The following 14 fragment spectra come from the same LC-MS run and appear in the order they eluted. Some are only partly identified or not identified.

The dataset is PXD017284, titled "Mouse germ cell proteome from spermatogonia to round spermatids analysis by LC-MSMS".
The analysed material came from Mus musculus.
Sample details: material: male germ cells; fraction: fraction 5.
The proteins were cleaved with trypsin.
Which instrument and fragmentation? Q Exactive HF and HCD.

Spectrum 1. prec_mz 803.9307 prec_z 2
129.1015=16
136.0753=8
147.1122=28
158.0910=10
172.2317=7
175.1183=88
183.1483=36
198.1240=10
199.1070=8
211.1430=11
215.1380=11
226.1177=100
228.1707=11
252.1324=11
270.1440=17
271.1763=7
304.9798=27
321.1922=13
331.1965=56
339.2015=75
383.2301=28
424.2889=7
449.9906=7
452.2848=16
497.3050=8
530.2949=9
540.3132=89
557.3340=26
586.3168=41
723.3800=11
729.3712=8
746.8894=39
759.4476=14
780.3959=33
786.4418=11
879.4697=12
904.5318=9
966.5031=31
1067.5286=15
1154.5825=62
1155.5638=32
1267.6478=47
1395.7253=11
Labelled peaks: 147.11 y1 +K, 331.20 y3 +PS, 586.32 y6 +GPT, 723.38 y7 +H, 780.40 y8 +G, 879.47 y9 +V, 966.50 y10 +S, 1154.58 y12 +ST, 1267.65 y13 +L, 1395.73 y14 +Q, 746.89 y15^2 +P, 211.14 b2 +LP, 339.20 b3 +Q, 452.28 b4 +L, 129.10 y1-H2O, 321.19 b3-H2O, 183.15 a2, 424.29 a4, 198.12 PQ-CO internal, 199.11 PT internal, 226.12 PQ internal
Peptide: LPQLSTSVGHGPTPSK as its M+1 isotope, very strong, 99%
Modifications: none; Formula: C70H116N20O23; Theoretical neutral mass: 1604.8522 Da; Intensity explained: 59%; Species: Mus musculus

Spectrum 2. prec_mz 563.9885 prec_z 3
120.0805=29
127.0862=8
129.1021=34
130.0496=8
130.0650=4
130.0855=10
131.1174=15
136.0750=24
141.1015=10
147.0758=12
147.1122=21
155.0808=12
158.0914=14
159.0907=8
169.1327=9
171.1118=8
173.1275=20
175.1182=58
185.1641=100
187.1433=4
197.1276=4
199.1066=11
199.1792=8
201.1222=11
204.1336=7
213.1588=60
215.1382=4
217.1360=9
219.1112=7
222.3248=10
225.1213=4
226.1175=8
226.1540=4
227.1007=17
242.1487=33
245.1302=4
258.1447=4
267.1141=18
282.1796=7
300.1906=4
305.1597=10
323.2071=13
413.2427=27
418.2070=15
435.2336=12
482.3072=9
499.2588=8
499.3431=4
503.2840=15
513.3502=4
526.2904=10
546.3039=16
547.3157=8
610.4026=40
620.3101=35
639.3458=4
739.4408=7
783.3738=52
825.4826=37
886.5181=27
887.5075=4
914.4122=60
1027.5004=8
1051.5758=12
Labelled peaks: 147.11 y1 +K, 503.28 y5, 825.48 y8 +PPK, 413.24 y8^2, 1051.58 y10 +PE, 526.29 y10^2, 213.16 b2 +VL, 300.19 b3 +S, 129.10 y1-H2O, 130.09 y1-NH3, 282.18 b3-H2O, 185.16 a2, 226.12 GPA internal, 258.14 SLG internal, 323.21 PPK internal
Peptide: VLSLGPAPEPPKPATSK as its M+1 isotope, moderate, 80%

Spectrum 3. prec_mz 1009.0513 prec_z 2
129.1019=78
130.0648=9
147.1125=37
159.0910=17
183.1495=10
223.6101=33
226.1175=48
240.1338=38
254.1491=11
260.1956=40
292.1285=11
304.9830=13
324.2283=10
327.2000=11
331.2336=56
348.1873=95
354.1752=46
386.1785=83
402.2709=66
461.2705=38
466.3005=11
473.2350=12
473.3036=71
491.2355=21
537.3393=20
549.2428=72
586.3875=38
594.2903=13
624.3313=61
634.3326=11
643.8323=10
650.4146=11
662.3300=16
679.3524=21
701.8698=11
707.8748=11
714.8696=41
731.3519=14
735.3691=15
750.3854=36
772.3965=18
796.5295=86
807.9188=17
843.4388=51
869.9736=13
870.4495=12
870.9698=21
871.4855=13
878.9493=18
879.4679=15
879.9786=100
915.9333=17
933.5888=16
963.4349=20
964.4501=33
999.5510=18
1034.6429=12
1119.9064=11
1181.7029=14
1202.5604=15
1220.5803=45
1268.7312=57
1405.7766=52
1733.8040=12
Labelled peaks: 147.11 y1 +K, 260.20 y2 +L, 331.23 y3 +A, 402.27 y4 +A, 473.30 y5 +A, 586.39 y6 +L, 796.53 y8 +PL, 933.59 y9 +H, 1034.64 y10 +T, 1181.70 y11 +F, 1268.73 y12 +S, 1405.78 y13 +H, 879.98 y16^2 +PQQ, 1220.58 b10, 772.40 b13^2 +PLL, 807.92 b14^2 +A, 843.44 b15^2 +A, 878.95 b16^2 +A, 129.10 y1-H2O, 870.97 y16-H2O^2, 871.49 y16-NH3^2, 240.13 b2-H2O, 594.29 b5-NH3, 731.35 b6-NH3, 964.45 b8-H2O, 1202.56 b10-H2O, 870.45 b16-NH3^2, 327.20 a3, 999.55 precursor-H2O^2, 226.12 PQ internal, 324.23 PLL internal, 354.18 PQQ internal, 386.18 FTH internal, 466.30 PLLAA internal, 491.24 PQQH internal, 537.34 PLLAAA internal
Peptide: EKPQQHSFTHPLLAAALK as its M+1 isotope, very strong, 99%
Modifications: none; Formula: C92H146N26O25; Theoretical neutral mass: 2015.0952 Da; Intensity explained: 67%; Species: Mus musculus

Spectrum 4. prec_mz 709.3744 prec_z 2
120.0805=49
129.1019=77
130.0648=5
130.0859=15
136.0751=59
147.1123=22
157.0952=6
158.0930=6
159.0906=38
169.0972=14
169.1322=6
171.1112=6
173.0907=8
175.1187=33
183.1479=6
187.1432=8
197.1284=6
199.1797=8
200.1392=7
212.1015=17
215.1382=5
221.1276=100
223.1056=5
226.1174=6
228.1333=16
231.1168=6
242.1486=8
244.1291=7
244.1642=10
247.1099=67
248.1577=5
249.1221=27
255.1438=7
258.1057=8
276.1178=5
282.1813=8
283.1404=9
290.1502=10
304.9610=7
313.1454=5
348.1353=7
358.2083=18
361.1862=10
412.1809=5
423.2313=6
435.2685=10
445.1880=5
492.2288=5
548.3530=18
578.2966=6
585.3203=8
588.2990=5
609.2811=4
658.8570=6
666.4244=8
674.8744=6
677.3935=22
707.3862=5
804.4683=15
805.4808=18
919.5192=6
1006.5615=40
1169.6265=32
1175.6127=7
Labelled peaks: 175.12 y1 +R, 435.27 y3 +FL, 548.35 y4 +I, 677.39 y5 +E, 805.48 y6 +K, 919.52 y7 +N, 1006.56 y8 +S, 1169.63 y9 +Y, 585.32 y9^2, 658.86 y10^2 +F, 249.12 b2 +TF, 412.18 b3 +Y, 158.09 y1-NH3, 231.12 b2-H2O, 221.13 a2, 120.08 immonium F, 136.08 immonium Y
Peptide: TFYSNKEIFLR, very strong, 99%
Modifications: none; Formula: C67H100N16O18; Theoretical neutral mass: 1416.7402 Da; Intensity explained: 45%; Termini: one end was not made by the enzyme

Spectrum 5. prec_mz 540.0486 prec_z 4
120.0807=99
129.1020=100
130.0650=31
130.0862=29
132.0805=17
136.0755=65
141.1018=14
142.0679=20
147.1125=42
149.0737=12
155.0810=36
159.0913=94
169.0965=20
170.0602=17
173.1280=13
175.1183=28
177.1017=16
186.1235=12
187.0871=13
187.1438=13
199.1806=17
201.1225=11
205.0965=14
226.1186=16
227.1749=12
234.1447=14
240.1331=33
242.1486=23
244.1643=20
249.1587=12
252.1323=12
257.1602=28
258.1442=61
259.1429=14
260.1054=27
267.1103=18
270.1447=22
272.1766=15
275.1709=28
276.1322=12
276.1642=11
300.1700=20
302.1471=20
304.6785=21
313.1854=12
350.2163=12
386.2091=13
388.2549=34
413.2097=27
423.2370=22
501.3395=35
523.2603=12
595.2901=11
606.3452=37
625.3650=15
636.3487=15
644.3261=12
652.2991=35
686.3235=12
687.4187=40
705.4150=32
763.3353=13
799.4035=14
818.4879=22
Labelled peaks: 147.11 y1 +K, 275.17 y2 +Q, 388.25 y3 +I, 501.34 y4 +L, 687.42 y5 +W, 258.14 b2 +EK, 644.33 b5 +KEE, 129.10 y1-H2O, 130.09 y1-NH3, 257.16 y2-H2O, 240.13 b2-H2O, 252.13 PAT-H2O internal, 270.14 PAT internal, 313.19 PSK internal, 159.09 immonium W
Peptide: EKKEEPSKPATLMWLIQK as its M+1 isotope, strong, 90%
Modifications: none; Formula: C98H162N24O28S; Theoretical neutral mass: 2155.1711 Da; Intensity explained: 37%; Species: Mus musculus

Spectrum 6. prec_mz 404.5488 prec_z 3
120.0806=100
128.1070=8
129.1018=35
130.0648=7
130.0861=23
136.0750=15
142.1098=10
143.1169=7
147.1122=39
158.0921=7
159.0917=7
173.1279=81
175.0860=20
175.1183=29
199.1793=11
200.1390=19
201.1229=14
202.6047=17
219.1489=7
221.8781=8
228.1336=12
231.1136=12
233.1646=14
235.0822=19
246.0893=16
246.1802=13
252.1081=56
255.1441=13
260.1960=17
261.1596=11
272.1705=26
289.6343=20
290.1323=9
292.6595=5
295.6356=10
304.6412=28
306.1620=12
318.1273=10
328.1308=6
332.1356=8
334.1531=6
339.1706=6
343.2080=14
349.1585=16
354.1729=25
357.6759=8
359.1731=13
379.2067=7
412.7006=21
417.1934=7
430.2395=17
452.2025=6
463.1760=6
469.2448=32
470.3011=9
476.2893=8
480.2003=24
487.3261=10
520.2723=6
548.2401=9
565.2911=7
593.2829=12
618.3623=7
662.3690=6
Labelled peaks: 147.11 y1 +K, 260.20 y2 +L, 487.33 y4 +NL, 618.36 y5 +M, 252.11 b2 +NH, 349.16 b3 +P, 175.09 b3^2, 480.20 b4 +M, 593.28 b5 +L, 129.10 y1-H2O, 130.09 y1-NH3, 235.08 b2-NH3, 332.14 b3-NH3, 463.18 b4-NH3, 452.20 a4, 565.29 a5, 359.17 LMN internal
Peptide: NHPMLMNLLK as its M+1 isotope, strong, 90%
Modifications: none; Formula: C53H91N15O13S2; Theoretical neutral mass: 1209.6362 Da; Intensity explained: 30%; Species: Mus musculus

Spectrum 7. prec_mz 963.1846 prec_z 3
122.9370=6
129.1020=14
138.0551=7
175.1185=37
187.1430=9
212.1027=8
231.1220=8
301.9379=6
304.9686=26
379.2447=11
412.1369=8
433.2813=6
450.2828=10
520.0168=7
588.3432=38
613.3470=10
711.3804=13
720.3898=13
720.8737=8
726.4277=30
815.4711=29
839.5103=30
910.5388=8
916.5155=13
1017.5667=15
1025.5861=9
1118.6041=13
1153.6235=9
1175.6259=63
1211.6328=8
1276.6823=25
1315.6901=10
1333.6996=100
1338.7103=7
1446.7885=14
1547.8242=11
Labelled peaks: 175.12 y1 +R, 588.34 y5, 815.47 y7 +NL, 916.52 y8 +T, 1017.57 y9 +T, 1118.60 y10 +T, 1175.63 y11 +G, 1276.68 y12 +T, 1333.70 y13 +G, 1446.79 y14 +L, 1547.82 y15 +T, 379.24 b3 +KHL, 450.28 b4 +A, 613.35 b5 +Y, 726.43 b6 +L, 839.51 b7 +I, 910.54 b8 +A, 1025.59 b9 +D, 1153.62 b10 +Q, 1338.71 b12 +GQ, 720.39 b13^2 +T, 1315.69 y13-H2O, 711.38 b13-H2O^2
Peptide: KHLAYLIADQGQTLGTGTTTNLSQVVR as its M+2 isotope, very strong, 99%
Modifications: none; Formula: C125H209N37O41; Theoretical neutral mass: 2884.5407 Da; Intensity explained: 81%; Species: Mus musculus

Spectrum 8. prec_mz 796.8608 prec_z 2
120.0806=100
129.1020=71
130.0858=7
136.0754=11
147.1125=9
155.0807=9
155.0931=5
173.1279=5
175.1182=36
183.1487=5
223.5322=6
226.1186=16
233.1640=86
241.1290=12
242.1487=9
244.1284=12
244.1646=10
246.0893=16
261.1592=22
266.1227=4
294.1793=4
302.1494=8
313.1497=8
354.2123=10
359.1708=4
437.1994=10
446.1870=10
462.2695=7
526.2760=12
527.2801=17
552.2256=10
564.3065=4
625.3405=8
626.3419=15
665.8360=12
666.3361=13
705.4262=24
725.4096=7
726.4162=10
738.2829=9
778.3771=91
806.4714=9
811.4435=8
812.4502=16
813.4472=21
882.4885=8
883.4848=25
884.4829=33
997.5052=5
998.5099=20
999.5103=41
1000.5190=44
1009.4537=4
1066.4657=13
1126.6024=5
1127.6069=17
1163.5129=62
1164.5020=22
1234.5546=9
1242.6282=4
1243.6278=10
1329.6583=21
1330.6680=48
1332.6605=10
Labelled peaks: 175.12 y1 +R, 437.20 y3 +MM, 552.23 y4 +D, 738.28 y6 +AD, 1009.45 y9 +GTL, 1066.47 y10 +G, 1163.51 y11 +P, 1234.55 y12 +A, 246.09 b3 +GGM, 359.17 b4 +L
Peptide: GGMLAPGGTLADDMMR, strong, 90%
Modifications: none; Formula: C64H109N19O22S3; Theoretical neutral mass: 1591.7157 Da; Intensity explained: 15%; Species: Mus musculus; Termini: one end was not made by the enzyme

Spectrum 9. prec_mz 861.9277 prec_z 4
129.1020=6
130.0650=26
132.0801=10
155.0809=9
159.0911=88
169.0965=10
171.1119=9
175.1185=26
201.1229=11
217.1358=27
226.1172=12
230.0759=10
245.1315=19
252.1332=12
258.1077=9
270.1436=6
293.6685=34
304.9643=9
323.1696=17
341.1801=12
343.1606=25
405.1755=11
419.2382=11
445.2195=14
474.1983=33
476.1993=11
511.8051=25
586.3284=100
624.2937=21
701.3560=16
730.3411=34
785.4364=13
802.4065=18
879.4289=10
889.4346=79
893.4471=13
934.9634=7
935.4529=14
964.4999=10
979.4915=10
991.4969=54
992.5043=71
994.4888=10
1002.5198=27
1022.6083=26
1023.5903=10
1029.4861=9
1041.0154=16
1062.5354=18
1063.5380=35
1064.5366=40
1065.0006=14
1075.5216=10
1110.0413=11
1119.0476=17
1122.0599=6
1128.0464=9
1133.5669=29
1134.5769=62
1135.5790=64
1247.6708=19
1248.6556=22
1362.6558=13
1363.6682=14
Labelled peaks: 175.12 y1 +R, 586.33 y5, 293.67 y5^2, 701.36 y6 +D, 802.41 y7 +T, 889.43 y8 +S, 445.22 y8^2, 1002.52 y9 +L, 1362.66 y12 +SSW, 934.96 b18^2, 991.50 b19^2 +L, 1041.02 b20^2 +V, 1128.05 b22^2 +SS, 258.11 b3-H2O, 405.18 b4-H2O, 1029.49 b10-H2O, 1075.52 b21-H2O^2, 1119.05 b22-H2O^2, 159.09 immonium W, 1363.67 y12+i
Peptide: SSTFLSHSLSNQAGVHQSLVSSWLSTDPAKDR as its M+2 isotope, strong, 90%
Modifications: none; Formula: C148H232N44O51; Theoretical neutral mass: 3441.6913 Da; Intensity explained: 40%; Species: Mus musculus

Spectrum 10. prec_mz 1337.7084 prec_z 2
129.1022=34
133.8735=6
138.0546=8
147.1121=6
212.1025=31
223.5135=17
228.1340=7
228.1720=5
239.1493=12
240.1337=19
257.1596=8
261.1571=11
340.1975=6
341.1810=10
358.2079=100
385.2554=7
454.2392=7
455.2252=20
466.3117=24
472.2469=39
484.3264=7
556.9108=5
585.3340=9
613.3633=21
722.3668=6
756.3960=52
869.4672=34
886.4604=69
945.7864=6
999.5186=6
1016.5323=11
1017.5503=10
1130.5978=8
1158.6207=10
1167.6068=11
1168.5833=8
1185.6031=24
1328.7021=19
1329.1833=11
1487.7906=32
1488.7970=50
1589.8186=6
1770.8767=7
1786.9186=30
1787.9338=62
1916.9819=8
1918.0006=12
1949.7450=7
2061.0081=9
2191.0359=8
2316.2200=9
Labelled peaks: 147.11 y1 +K, 261.16 y2 +N, 358.21 y3 +P, 472.25 y4 +N, 585.33 y5 +L, 756.40 y7 +GN, 869.47 y8 +I, 1016.53 y9 +F, 1488.80 y13, 1589.82 y14 +T, 1787.93 y16 +PT, 1916.98 y17 +E, 2061.01 y19 +GS, 257.16 b2 +KQ, 385.26 b3 +K, 484.33 b4 +V, 613.36 b5 +E, 886.46 b8 +GSE, 1185.60 b11 +PTT, 1918.00 b17, 2316.22 b21, 129.10 y1-H2O, 340.20 y3-H2O, 341.18 y3-NH3, 454.24 y4-H2O, 455.23 y4-NH3, 999.52 y9-NH3, 1770.88 y16-NH3, 239.15 b2-H2O, 240.13 b2-NH3, 466.31 b4-H2O, 1167.61 b11-H2O, 1168.58 b11-NH3, 1786.92 b16-H2O, 1328.70 precursor-NH3^2, 212.10 NP internal, 228.13 NL internal, 228.17 KV internal
Peptide: KQKVEGSEPTTPFN(+0.98)LFIGNLNPNK as its M+1 isotope, weak, 55%; else KQKVEGSEPTTPFNLFIGNLNPNK as its M+2 isotope, very weak, 35%
Species: Mus musculus

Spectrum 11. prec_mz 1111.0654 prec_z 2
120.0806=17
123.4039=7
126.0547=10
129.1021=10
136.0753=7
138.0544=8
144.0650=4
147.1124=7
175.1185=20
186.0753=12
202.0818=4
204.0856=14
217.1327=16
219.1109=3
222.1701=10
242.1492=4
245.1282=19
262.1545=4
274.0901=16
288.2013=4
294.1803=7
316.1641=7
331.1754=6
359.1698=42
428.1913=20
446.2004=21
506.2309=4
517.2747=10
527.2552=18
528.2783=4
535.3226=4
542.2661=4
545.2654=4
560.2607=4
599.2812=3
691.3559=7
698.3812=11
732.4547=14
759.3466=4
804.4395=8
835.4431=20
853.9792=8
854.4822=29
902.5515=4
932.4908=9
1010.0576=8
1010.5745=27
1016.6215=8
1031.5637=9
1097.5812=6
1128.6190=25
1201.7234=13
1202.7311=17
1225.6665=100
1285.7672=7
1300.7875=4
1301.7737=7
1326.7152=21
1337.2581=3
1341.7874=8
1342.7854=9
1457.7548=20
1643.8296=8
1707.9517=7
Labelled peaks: 147.11 y1 +K, 294.18 y2 +F, 535.32 y4 +LQ, 698.38 y5 +Y, 835.44 y6 +H, 1031.56 y8 +PV, 1128.62 y9 +P, 1225.67 y10 +P, 1326.72 y11 +T, 1457.75 y12 +M, 219.11 b2 +FA, 316.16 b3 +P, 129.10 y1-H2O, 359.17 PFN internal, 446.20 PFNS internal, 542.27 HYLQ internal, 545.27 PFNSV internal, 691.36 PPPVHY internal, 120.08 immonium F, 136.08 immonium Y
Peptide: FAPFNSVMTPPPVHYLQFK as its M+1 isotope, very strong, 99%
Modifications: none; Formula: C108H154N24O25S; Theoretical neutral mass: 2219.1238 Da; Intensity explained: 45%; Species: Mus musculus

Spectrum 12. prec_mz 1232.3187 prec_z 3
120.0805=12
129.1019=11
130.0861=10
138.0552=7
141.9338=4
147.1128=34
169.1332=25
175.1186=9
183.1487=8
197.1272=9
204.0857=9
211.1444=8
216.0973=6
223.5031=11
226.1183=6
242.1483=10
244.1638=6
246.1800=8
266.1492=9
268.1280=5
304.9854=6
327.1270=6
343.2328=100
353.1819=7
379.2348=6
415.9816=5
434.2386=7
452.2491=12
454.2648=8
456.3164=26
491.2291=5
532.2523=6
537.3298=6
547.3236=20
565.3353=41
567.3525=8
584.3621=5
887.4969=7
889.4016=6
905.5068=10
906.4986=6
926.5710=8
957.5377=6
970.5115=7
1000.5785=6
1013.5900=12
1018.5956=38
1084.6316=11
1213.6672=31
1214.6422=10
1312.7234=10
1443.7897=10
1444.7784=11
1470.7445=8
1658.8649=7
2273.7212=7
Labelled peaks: 147.11 y1 +K, 246.18 y2 +V, 343.23 y3 +P, 456.32 y4 +I, 926.57 y8, 1013.59 y9 +S, 1084.63 y10 +A, 1213.67 y11 +E, 1312.72 y12 +V, 1443.79 y13 +M, 1658.86 y15 +SQ, 211.14 b2 +LP, 379.23 b4 +PA, 565.34 b6 +SV, 905.51 b10, 1018.60 b11 +L, 129.10 y1-H2O, 130.09 y1-NH3, 567.35 y5-NH3, 547.32 b6-H2O, 887.50 b10-H2O, 1000.58 b11-H2O, 183.15 a2, 169.13 VP-CO internal, 197.13 VP internal, 216.10 SQ internal, 242.15 LQ internal, 266.15 PPA internal, 353.18 PPAS internal, 452.25 PPASV internal, 454.26 PATAL internal, 120.08 immonium F
Peptide: LPPASVPATALPSTLQFSQQSQMVEASTQLQIPVK as its M+2 isotope, strong, 90%
Modifications: none; Formula: C164H270N42O52S; Theoretical neutral mass: 3691.9495 Da; Intensity explained: 76%; Species: Mus musculus

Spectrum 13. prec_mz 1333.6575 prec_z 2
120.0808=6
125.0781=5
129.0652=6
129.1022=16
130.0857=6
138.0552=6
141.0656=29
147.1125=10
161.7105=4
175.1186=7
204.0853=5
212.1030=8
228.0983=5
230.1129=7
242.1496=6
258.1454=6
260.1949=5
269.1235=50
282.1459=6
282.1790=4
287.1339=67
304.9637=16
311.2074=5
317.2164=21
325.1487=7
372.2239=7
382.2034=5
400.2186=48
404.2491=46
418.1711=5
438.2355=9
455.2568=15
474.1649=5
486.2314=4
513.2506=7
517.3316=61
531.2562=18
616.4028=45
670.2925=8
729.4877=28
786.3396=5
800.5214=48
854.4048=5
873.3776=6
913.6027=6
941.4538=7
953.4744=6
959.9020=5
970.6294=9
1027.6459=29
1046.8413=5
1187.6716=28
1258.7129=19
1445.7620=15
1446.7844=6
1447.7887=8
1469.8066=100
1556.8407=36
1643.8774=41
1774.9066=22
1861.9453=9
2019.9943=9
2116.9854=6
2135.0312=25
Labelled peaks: 147.11 y1 +K, 260.19 y2 +L, 317.22 y3 +G, 404.25 y4 +S, 517.33 y5 +L, 616.40 y6 +V, 729.49 y7 +L, 800.52 y8 +A, 913.60 y9 +I, 970.63 y10 +G, 1027.65 y11 +G, 1187.67 y12 +C(+57.02), 1258.71 y13 +A, 1469.81 y15 +PN, 1556.84 y16 +S, 1643.88 y17 +S, 1774.91 y18 +M, 1861.95 y19 +S, 2019.99 y21 +GT, 287.13 b3 +GTQ, 400.22 b4 +L, 531.26 b5 +M, 129.10 y1-H2O, 130.09 y1-NH3, 141.07 b2-H2O, 269.12 b3-H2O, 382.20 b4-H2O, 513.25 b5-H2O, 786.34 b8-NH3, 873.38 b9-NH3, 372.22 a4, 212.10 PN internal, 230.11 TQ internal, 242.15 QL internal, 258.15 LSG internal
Peptide: GTQLMNGTSMSSPNAC(+57.02)GGIALVLSGLK as its M+2 isotope, weak, 50%; else GTQLMN(+0.98)GTSMSSPNAC(+57.02)GGIALVLSGLK as its M+1 isotope, weak, 50%
Species: Mus musculus

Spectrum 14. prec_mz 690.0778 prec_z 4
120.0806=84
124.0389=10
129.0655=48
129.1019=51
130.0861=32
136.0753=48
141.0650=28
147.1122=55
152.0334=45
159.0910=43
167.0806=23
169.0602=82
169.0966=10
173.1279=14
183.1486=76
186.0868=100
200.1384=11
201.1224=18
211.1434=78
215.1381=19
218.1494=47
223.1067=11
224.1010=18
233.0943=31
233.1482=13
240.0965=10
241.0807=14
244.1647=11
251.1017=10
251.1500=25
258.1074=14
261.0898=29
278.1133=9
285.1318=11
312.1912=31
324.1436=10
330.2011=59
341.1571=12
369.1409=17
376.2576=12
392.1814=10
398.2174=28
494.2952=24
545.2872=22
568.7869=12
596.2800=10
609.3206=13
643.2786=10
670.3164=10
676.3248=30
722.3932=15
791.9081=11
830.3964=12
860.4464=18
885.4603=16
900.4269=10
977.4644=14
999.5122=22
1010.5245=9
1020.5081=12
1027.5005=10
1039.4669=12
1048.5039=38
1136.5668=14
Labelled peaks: 147.11 y1 +K, 218.15 y2 +A, 494.30 y4 +YL, 609.32 y5 +D, 885.46 y7 +YL, 999.51 y8 +N, 1136.57 y9 +H, 568.79 y9^2, 791.91 y13^2, 860.45 y14^2 +H, 186.09 b2 +GQ, 129.10 y1-H2O, 130.09 y1-NH3, 200.14 y2-H2O, 201.12 y2-NH3, 169.06 b2-NH3, 392.18 YLD internal, 398.22 LFH internal, 120.08 immonium F, 136.08 immonium Y, 159.09 immonium W
Peptide: GQMEEQFWHSVLFHNYLDYLAK as its M+2 isotope, strong, 90%
Modifications: none; Formula: C129H179N31O35S; Theoretical neutral mass: 2754.2901 Da; Intensity explained: 45%; Species: Mus musculus